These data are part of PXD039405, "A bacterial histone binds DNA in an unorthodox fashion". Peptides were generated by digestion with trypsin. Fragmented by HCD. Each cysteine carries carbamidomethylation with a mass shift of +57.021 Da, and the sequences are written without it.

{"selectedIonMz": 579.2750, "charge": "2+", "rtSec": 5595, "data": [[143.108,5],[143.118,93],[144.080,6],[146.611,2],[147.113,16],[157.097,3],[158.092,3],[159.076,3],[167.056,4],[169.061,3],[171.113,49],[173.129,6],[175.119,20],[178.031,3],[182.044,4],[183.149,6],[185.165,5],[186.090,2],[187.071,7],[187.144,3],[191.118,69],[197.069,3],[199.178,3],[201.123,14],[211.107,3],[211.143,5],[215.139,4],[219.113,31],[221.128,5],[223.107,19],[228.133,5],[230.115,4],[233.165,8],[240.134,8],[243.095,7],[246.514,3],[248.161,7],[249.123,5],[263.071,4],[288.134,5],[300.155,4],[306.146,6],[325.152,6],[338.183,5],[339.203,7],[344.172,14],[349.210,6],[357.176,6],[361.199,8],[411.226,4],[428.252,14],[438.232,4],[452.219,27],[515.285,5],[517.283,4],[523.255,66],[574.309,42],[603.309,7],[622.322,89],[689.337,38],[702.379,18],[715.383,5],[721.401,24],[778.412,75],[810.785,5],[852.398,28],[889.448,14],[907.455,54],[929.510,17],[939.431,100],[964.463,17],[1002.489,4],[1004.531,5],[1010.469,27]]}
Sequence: FASYDNVWR (prob. 99%)
Mods: none
Elemental formula: C54H72N14O15
Calculated monoisotopic mass: 1156.5302 Da
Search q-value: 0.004
From protein: Lipoprotein (B9G79_05875, A0A1Z3N6N8)
Protein positions: 50-58
Species: Bdellovibrio bacteriovorus
Specificity: one end was not made by the enzyme
Order not fixed by the main ion series: N6-V7
Fragment ions: 158.092 -> y1-NH3+ | 175.119 -> y1+ | 191.118 -> a2+ | 219.113 -> b2+ | 288.134 -> b3-H2O+ | 306.146 -> b3+ | 344.172 -> y2-NH3+ | 361.199 -> y2+ | 574.309 -> y4+ | 689.337 -> y5+ | 852.398 -> y6+ | 939.431 -> y7+ | 1010.469 -> y8+